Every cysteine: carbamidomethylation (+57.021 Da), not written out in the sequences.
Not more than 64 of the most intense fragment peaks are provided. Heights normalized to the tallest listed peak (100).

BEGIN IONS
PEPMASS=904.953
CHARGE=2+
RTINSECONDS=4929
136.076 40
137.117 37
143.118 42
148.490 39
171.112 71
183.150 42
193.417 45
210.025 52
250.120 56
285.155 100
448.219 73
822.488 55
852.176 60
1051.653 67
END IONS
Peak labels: no ion series assigned
Peptide: none found
Measured neutral mass: 1807.891 Da

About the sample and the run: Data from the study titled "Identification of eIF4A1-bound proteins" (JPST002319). The specimen is from Homo sapiens. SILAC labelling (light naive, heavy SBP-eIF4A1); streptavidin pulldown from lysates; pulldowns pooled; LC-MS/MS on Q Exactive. Sample conditions: strain: HEK293; material: cells; extract: streptavidin pulldown; silac mix: light naive cells vs heavy SBP-tagged eIF4A1-expressing cells. enzyme=trypsin. The spectra were recorded on Q Exactive.